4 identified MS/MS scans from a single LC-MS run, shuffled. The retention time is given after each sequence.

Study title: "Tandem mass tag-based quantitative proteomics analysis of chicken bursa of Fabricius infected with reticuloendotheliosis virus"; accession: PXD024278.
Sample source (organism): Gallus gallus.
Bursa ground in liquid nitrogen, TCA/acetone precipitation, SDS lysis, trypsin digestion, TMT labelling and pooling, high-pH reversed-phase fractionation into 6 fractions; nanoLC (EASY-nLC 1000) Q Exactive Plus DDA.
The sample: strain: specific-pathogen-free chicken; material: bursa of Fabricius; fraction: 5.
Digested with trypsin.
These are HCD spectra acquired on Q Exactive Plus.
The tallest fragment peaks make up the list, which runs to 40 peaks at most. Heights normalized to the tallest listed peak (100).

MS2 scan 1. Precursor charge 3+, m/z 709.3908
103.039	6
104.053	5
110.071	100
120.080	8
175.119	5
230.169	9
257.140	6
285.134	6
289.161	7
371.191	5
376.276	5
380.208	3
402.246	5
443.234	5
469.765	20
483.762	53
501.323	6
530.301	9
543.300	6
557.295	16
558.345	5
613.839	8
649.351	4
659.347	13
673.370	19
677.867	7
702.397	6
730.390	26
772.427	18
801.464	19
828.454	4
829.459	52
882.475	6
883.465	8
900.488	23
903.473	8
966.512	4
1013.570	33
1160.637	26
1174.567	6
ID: [TMT6plex]-TGIGN[Deamidated]GVHFLQLEQIGGR - 99%
Fragment matches:
110.071 imm. H
483.762 b8++
829.459 b7
1013.570 y9
1160.637 y10
730.390 b6
900.488 y8
801.464 a7
673.370 b5
772.427 y7
557.295 b9++
659.347 y6
230.169 cleaved tag
530.301 y5
120.080 imm. F
883.465 y8-NH3
613.839 b10++
677.867 b11++
289.161 y3
257.140 y5-NH3++
285.134 internal HF
702.397 a6
882.475 y8-H2O
501.323 b3
175.119 y1
558.345 b4
402.246 y4
371.191 internal QLE
649.351 y11++
966.512 b8
Recorded at 28.6 min

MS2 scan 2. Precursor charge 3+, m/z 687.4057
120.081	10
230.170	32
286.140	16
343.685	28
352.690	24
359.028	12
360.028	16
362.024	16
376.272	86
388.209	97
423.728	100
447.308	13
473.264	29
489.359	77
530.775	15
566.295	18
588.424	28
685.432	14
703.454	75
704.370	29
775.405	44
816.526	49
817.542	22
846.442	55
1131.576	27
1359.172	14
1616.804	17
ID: [TMT6plex]-TASTNAAVDAIIDVLK[TMT6plex] - 99%
Fragment matches:
376.272 y1
489.359 y2
703.454 y4
846.442 b7
816.526 y5
775.405 b6
230.170 cleaved tag
704.370 b5
588.424 y3
1131.576 b10
286.140 internal AVD
685.432 y4-H2O
Recorded at 36.5 min

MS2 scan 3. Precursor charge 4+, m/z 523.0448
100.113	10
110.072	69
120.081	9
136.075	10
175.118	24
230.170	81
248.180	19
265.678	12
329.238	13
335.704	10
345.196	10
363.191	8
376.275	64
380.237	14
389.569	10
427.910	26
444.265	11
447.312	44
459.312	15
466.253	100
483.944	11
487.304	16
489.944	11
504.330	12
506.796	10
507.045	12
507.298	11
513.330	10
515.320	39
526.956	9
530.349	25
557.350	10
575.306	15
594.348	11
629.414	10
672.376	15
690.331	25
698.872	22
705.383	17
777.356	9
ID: [TMT6plex]-VIN[Deamidated]DK[TMT6plex]HDDVM[Oxidation]AK[TMT6plex] - 98%
Fragment matches:
466.253 b8+++
230.170 cleaved tag
110.072 imm. H
376.275 y1
447.312 y2
515.320 b5++
427.910 b7+++
530.349 y3-CH4SO
698.872 b8++
672.376 b4
329.238 b1
507.045 prec-CH4SO++++
594.348 y3
507.298 prec-CH4SO++++ iso1
389.569 b6+++
557.350 b3
629.414 y4-CH4SO
Recorded at 15.3 min

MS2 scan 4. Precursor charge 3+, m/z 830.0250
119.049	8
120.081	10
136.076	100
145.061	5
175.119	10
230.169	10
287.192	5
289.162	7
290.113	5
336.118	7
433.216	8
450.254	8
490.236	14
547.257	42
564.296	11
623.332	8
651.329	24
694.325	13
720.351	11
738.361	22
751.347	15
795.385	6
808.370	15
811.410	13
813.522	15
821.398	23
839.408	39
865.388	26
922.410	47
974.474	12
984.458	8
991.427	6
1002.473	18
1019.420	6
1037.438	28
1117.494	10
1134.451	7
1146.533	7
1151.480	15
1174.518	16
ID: [TMT6plex]-GYGGSSTYDGYNN[Deamidated]GGGGFGGGSGGR - 99%
Fragment matches:
136.076 imm. Y
922.410 y12
547.257 y7
839.408 b7
1037.438 y13
865.388 y11
651.329 b5
821.398 b7-H2O
738.361 b6
1002.473 b8
1174.518 b10
1151.480 y14
808.370 y10
751.347 y9
490.236 y6
811.410 a7
694.325 y8
974.474 a8
564.296 b4
720.351 b6-H2O
175.119 y1
230.169 cleaved tag
120.081 imm. F
1117.494 b9
984.458 b8-H2O
623.332 a5
433.216 y5
450.254 b2
1134.451 y14-NH3
336.118 internal YDG
289.162 y3
1146.533 a10
1019.420 y13-H2O
145.061 internal GS
287.192 b1
Recorded at 15.3 min